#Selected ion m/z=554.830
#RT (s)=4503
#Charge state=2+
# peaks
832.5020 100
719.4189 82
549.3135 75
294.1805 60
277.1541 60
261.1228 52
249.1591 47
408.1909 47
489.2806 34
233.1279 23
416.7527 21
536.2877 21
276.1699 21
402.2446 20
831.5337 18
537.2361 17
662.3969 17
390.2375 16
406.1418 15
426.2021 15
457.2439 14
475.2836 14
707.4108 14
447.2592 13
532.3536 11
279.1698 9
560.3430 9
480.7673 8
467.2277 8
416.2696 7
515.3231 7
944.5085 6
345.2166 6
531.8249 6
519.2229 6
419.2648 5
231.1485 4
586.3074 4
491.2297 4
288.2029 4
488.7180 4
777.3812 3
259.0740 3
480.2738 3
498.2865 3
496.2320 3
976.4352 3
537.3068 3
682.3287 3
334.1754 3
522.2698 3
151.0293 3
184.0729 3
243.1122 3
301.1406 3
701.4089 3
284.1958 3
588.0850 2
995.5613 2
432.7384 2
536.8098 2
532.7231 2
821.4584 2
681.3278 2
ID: LYLGLFNRL
Confidence: 0.99
Mods: none
Molecular formula: C54H85N13O12
Cleavages seen: 8 of 8
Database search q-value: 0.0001
Species: Homo sapiens
Neutral mass: 1107.645 Da
Residues the ladder does not order: none
Fragment ions: a2 at 249.16, b2 at 277.15, LGL internal at 284.20, y2 at 288.20, YLG internal at 334.18, b3 at 390.24, y3 at 402.24, y7++ at 416.75, a4 at 419.26, b4 at 447.26, b8-H2O++ at 480.27, b8-NH3++ at 480.77, b8++ at 489.28, y8++ at 498.29, y4 at 549.31, b5 at 560.34, y5 at 662.40, b6 at 707.41, y6 at 719.42, b7 at 821.46, y7 at 832.50, y8 at 995.56

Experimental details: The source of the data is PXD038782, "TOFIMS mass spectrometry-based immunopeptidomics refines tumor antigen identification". Sample from Homo sapiens. Experimental condition: extract: HLA ligand immunoaffinity purification; method: Orbitrap Fusion Lumos DDA. The analysis was done without digesting the sample with a protease. Fragmentation used: CID.